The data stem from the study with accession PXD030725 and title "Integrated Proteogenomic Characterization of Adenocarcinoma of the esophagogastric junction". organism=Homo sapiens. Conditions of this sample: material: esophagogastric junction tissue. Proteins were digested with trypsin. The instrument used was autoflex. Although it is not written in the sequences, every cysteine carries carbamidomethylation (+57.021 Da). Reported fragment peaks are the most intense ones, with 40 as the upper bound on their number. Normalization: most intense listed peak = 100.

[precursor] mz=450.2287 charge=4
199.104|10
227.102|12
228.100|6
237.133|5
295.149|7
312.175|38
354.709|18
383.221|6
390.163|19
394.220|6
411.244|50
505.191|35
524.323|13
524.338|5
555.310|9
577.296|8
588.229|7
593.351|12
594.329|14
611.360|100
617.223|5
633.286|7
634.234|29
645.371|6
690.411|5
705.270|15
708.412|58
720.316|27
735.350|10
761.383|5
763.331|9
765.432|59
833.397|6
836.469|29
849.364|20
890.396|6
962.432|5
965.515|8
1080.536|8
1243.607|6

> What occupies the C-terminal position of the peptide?
Arginine (R)

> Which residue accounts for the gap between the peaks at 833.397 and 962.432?
The separation is 129.035, consistent with glutamate (E) at residue mass 129.043.

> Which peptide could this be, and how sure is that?
- ISKPEYDEAGPSIVHR (confidence 99%)

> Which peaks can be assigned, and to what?
312.175 = y2 +HR; 411.244 = y3 +V; 524.323 = y4 +I; 611.360 = y5 +S; 708.412 = y6 +P; 354.709 = y6++; 765.432 = y7 +G; 383.221 = y7++; 836.469 = y8 +A; 965.515 = y9 +E; 1080.536 = y10 +D; 1243.607 = y11 +Y; 735.350 = y13++ +PE; 555.310 = b5; 833.397 = b7 +YD; 962.432 = b8 +E; 295.149 = y2-NH3; 394.220 = y3-NH3; 593.351 = y5-H2O; 594.329 = y5-NH3; 227.102 = internal PE; 237.133 = internal VH; 390.163 = internal PEY; 505.191 = internal PEYD; 634.234 = internal PEYDE; 705.270 = internal PEYDEA

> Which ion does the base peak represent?
What appears at m/z 611.360 is y5, namely the last 5 residues (SIVHR), charge 1+.